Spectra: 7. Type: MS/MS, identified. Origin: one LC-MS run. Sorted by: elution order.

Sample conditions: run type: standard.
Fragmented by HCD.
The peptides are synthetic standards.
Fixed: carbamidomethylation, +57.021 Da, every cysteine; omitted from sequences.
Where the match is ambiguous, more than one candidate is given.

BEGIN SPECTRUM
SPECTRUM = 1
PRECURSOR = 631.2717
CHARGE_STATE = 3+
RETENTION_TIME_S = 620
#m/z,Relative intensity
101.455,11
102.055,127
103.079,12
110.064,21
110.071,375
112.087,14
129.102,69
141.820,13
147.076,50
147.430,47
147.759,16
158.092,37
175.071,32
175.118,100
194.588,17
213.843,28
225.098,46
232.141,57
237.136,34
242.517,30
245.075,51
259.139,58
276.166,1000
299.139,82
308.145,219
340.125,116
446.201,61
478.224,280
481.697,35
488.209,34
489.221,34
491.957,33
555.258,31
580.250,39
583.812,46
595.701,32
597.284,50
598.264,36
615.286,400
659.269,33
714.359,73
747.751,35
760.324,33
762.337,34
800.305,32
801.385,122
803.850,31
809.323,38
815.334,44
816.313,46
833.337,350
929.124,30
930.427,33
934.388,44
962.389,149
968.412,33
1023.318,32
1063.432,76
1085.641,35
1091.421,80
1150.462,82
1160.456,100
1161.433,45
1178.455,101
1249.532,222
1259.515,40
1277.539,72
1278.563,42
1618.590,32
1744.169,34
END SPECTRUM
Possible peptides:
1. SSDRQGSDEESVHSDTR	99%
Modifications: none
Theoretical neutral mass: 1890.7940 Da
Matched intensity: 82%
Cleavages seen: 10 of 16
What each peak is:
  102.055 imm(E)
  110.071 imm(H)
  112.087 imm(R-NH3)
  147.076 a2
  158.092 y1-NH3
  175.071 b2
  175.118 y1
  225.098 int(HS)
  237.136 int(VH)
  245.075 int(DE)
  259.139 y2-NH3
  276.166 y2
  299.139 y5-H2O^2+
  308.145 y5^2+
  340.125 int(HSD)
  446.201 b4
  478.224 y4
  481.697 b9^2+
  598.264 y5-NH3
  615.286 y5
  714.359 y6
  800.305 b15-NH3^2+
  801.385 y7
  815.334 b8-H2O
  816.313 b8-NH3
  833.337 b8
  930.427 y8
  934.388 a9
  962.389 b9
  1063.432 a10
  1091.421 b10
  1150.462 a11
  1160.456 b11-H2O
  1161.433 b11-NH3
  1178.455 b11
  1249.532 a12
  1259.515 b12-H2O
  1277.539 b12

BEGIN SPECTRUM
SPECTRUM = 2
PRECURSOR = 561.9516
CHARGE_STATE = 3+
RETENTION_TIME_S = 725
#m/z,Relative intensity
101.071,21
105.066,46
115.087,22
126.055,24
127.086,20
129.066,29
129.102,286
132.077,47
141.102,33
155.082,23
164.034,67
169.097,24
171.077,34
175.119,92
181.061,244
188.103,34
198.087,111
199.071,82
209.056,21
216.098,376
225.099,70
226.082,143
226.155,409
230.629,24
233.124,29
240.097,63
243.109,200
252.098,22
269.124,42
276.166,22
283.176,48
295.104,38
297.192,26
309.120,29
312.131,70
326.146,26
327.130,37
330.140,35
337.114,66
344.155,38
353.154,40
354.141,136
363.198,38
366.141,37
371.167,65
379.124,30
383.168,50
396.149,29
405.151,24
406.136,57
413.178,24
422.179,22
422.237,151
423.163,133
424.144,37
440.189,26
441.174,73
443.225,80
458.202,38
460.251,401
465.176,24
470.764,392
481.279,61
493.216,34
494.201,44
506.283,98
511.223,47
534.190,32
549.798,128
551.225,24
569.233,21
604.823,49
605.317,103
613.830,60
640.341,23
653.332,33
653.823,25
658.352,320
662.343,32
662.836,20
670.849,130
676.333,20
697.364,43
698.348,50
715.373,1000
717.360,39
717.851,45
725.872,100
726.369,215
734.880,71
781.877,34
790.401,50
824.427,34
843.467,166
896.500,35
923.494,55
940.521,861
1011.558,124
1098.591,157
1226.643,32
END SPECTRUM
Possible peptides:
1. SQQNQSAPKGPTPSTR	99%
Modifications: none
Theoretical neutral mass: 1682.8336 Da
Matched intensity: 74%
Cleavages seen: 13 of 15
What each peak is:
  101.071 imm(Q)
  127.086 int(GP-CO)
  141.102 int(AP-CO)
  155.082 int(GP)
  169.097 int(AP)
  175.119 y1
  188.103 a2
  198.087 b2-H2O
  199.071 b2-NH3
  216.098 b2
  226.155 int(PK)
  230.629 y4^2+
  243.109 int(QN)
  276.166 y2
  283.176 int(PKG)
  297.192 int(APK)
  312.131 int(NQS-H2O)
  326.146 b3-H2O
  327.130 b3-NH3
  330.140 int(NQS)
  344.155 b3
  363.198 y3
  371.167 int(QQN)
  422.237 y8^2+
  440.189 b4-H2O
  441.174 b4-NH3
  443.225 y4-NH3
  458.202 b4
  460.251 y4
  470.764 y9^2+
  481.279 int(PKGPT)
  506.283 y10^2+
  549.798 y11^2+
  569.233 b5-NH3
  604.823 y12-H2O^2+
  605.317 y12-NH3^2+
  613.830 y12^2+
  640.341 y6-H2O
  658.352 y6
  670.849 y13^2+
  697.364 y7-H2O
  698.348 y7-NH3
  715.373 y7
  725.872 y14-H2O^2+
  726.369 y14-NH3^2+
  734.880 y14^2+
  790.401 y15-NH3^2+
  843.467 y8
  923.494 y9-NH3
  940.521 y9
  1011.558 y10
  1098.591 y11
  1226.643 y12

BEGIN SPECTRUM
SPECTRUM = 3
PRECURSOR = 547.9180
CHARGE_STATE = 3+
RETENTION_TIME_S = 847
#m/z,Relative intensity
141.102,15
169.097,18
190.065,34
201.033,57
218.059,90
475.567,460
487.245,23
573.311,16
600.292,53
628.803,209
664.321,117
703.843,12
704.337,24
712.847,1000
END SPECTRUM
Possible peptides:
1. GCPAGPEERDAGAGAAR	90%
Modifications: only the fixed ones
Theoretical neutral mass: 1640.7325 Da
Matched intensity: 97%
Cleavages seen: 6 of 16
What each peak is:
  141.102 int(PA-CO)
  169.097 int(PA)
  190.065 a2
  218.059 b2
  475.567 y15^3+
  487.245 y10^2+
  573.311 y7
  600.292 y12^2+
  628.803 y13^2+
  664.321 y14^2+
  703.843 y15-H2O^2+
  704.337 y15-NH3^2+
  712.847 y15^2+

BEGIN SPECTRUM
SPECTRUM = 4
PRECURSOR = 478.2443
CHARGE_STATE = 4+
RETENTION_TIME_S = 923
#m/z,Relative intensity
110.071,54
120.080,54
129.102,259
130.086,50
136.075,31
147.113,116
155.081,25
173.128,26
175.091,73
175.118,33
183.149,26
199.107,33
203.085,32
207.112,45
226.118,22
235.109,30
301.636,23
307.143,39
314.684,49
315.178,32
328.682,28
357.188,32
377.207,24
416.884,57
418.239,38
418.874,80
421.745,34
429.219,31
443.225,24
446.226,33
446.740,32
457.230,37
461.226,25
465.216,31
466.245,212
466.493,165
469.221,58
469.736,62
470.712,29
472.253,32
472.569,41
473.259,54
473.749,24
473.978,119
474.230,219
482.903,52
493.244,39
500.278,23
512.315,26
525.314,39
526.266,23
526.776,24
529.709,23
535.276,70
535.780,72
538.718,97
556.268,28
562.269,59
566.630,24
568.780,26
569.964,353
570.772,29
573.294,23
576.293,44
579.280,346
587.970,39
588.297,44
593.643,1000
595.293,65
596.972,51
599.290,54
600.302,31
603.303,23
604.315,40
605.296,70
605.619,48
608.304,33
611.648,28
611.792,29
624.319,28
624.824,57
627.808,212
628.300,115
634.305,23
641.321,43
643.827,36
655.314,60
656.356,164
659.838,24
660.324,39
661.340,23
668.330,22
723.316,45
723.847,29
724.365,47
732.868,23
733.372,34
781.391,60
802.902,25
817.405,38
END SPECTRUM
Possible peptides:
1. MASRPLPPGRQEEENAK	90%
Modifications: none
Theoretical neutral mass: 1908.9476 Da
Matched intensity: 44%
Cleavages seen: 5 of 16
What each peak is:
  129.102 y1-H2O
  130.086 y1-NH3
  147.113 y1
  155.081 int(PG)
  175.091 a2
  203.085 b2
  315.178 int(ASR)
  328.682 b6^2+
  377.207 b7^2+
  418.874 y11^3+
  443.225 y4-H2O
  493.244 y8-H2O^2+
  569.964 y15^3+
  570.772 y10-NH3^2+
  579.280 y10^2+
  593.643 y16^3+
  627.808 y11^2+
  656.356 b6
  724.365 y13-NH3^2+

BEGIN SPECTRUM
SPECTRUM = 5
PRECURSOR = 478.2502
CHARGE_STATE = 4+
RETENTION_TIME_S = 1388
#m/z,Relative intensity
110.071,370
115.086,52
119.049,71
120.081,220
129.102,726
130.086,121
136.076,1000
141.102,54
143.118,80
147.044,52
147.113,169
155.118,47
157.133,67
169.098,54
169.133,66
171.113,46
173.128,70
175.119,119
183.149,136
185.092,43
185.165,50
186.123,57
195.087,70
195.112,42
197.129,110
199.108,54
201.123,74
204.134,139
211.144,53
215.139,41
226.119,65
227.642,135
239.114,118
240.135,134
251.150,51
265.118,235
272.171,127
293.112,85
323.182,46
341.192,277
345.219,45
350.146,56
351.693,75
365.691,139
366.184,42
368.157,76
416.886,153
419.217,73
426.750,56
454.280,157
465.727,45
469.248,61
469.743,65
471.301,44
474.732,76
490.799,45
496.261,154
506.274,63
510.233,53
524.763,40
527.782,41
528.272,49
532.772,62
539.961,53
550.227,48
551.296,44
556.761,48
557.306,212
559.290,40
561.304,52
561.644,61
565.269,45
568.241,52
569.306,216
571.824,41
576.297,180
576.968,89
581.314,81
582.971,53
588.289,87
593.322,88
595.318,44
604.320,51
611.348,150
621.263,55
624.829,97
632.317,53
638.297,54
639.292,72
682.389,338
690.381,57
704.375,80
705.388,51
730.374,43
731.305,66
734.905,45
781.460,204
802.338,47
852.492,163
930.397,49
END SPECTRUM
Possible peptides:
1. YETHEAAQKAVLDLHGK	99%
Modifications: none
Theoretical neutral mass: 1908.9694 Da
Matched intensity: 53%
Cleavages seen: 15 of 16
What each peak is:
  110.071 imm(H)
  129.102 y1-H2O
  130.086 y1-NH3
  136.076 imm(Y)
  143.118 int(AV-CO)
  147.113 y1
  171.113 int(AV)
  186.123 y2-H2O
  195.087 int(HG)
  204.134 y2
  227.642 y4^2+
  239.114 int(TH)
  251.150 int(LH)
  265.118 a2
  293.112 b2
  323.182 y3-H2O
  341.192 y3
  350.146 int(ETH-H2O)
  368.157 int(ETH)
  426.750 y8^2+
  454.280 y4
  490.799 y9^2+
  506.274 y14^3+
  539.961 y15^3+
  551.296 y5-H2O
  556.761 b10-NH3^2+
  565.269 b10^2+
  569.306 y5
  582.971 y16^3+
  682.389 y6
  690.381 y13^2+
  731.305 b6
  781.460 y7
  802.338 b7
  852.492 y8
  930.397 b8

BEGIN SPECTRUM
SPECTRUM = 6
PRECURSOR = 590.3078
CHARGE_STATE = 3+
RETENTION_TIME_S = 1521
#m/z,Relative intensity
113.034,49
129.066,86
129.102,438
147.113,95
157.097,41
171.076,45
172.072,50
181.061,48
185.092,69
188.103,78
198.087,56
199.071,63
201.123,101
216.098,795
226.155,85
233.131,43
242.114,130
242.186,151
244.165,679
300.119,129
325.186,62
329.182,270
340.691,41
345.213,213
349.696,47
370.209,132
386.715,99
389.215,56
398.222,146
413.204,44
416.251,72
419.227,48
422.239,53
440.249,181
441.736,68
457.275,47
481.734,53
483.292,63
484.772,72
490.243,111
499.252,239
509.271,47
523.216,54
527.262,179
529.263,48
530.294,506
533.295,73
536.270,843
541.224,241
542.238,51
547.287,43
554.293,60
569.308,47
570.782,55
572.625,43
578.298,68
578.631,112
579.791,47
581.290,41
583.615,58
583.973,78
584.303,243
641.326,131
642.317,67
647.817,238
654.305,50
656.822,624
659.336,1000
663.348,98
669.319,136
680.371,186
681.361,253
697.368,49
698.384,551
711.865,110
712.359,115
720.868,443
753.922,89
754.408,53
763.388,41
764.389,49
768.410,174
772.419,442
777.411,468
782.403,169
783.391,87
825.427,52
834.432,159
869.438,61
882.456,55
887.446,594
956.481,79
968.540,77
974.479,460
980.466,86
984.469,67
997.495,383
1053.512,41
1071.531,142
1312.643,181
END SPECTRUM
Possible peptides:
1. TNLKPGSPSDLENATPK	99%
Modifications: none
Theoretical neutral mass: 1767.9003 Da
Matched intensity: 83%
Cleavages seen: 15 of 16
What each peak is:
  129.102 y1-H2O
  147.113 y1
  157.097 int(SP-CO)
  185.092 int(SP)
  188.103 a2
  198.087 b2-H2O
  199.071 b2-NH3
  216.098 b2
  226.155 y2-H2O
  242.114 int(PGS)
  242.186 int(LK)
  244.165 y2
  300.119 int(PSD)
  329.182 b3
  340.691 b7-H2O^2+
  345.213 y3
  349.696 b7^2+
  370.209 int(KPGS)
  386.715 y7^2+
  389.215 b8-H2O^2+
  398.222 b8^2+
  413.204 int(PSDL)
  416.251 y4
  440.249 b4-NH3
  441.736 b9^2+
  457.275 b4
  490.243 b10-H2O^2+
  499.252 b10^2+
  527.262 y10-H2O^2+
  530.294 y5
  536.270 y10^2+
  541.224 int(PGSPSD)
  570.782 y11-H2O^2+
  579.791 y11^2+
  584.303 precursor-H2O^3+
  641.326 y6-H2O
  647.817 y13-H2O^2+
  656.822 y13^2+
  659.336 y6
  680.371 b7-H2O
  681.361 b7-NH3
  698.384 b7
  711.865 y14-H2O^2+
  712.359 y14-NH3^2+
  720.868 y14^2+
  754.408 y7-H2O
  768.410 y15-H2O^2+
  772.419 y7
  777.411 y15^2+
  825.427 y16-H2O^2+
  834.432 y16^2+
  869.438 y8-H2O
  887.446 y8
  974.479 y9
  980.466 b10-NH3
  997.495 b10
  1053.512 y10-H2O
  1071.531 y10
  1312.643 y13

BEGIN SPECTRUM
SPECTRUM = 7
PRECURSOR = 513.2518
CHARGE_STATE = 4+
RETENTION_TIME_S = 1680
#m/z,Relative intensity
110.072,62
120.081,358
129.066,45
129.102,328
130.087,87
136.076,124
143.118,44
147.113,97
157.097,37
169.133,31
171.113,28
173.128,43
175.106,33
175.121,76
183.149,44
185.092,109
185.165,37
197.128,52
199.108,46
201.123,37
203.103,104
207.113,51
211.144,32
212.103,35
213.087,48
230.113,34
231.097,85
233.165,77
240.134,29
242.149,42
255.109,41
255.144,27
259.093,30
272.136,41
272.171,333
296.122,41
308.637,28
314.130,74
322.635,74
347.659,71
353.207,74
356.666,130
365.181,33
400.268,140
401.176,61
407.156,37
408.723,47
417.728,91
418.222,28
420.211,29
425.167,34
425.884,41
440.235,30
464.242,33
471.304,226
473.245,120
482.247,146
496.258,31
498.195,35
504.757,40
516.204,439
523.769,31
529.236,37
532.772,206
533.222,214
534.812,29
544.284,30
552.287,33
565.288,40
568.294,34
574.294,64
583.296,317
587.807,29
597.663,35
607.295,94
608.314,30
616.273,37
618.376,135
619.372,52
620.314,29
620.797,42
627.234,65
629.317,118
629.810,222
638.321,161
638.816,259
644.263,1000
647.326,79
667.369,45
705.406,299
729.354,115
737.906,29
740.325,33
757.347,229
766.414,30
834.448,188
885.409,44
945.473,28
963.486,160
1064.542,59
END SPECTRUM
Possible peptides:
1. DREDQLQTTEESFAKPR	99%
Modifications: none
Theoretical neutral mass: 2048.9763 Da
Matched intensity: 67%
Cleavages seen: 15 of 16
What each peak is:
  120.081 imm(F)
  175.106 int(TT-CO)
  175.121 y1
  185.092 int(TT-H2O)
  203.103 int(TT)
  212.103 int(QT-H2O)
  213.087 int(TE-H2O)
  230.113 int(QT)
  231.097 int(TE)
  242.149 int(QL)
  255.109 b2-NH3
  255.144 y2-NH3
  259.093 int(EE)
  272.136 b2
  272.171 y2
  322.635 b5^2+
  353.207 y6^2+
  400.268 y3
  401.176 b3
  408.723 y7-H2O^2+
  417.728 y7^2+
  471.304 y4
  473.245 y8-H2O^2+
  482.247 y8^2+
  498.195 b4-H2O
  516.204 b4
  523.769 y9-H2O^2+
  529.236 int(REDQ)
  532.772 y9^2+
  574.294 y10-H2O^2+
  583.296 y10^2+
  616.273 a5
  618.376 y5
  627.234 b5-NH3
  638.321 y11-H2O^2+
  638.816 y11-NH3^2+
  644.263 b5
  647.326 y11^2+
  705.406 y6
  729.354 a6
  740.325 b6-NH3
  757.347 b6
  834.448 y7
  885.409 b7
  945.473 y8-H2O
  963.486 y8
  1064.542 y9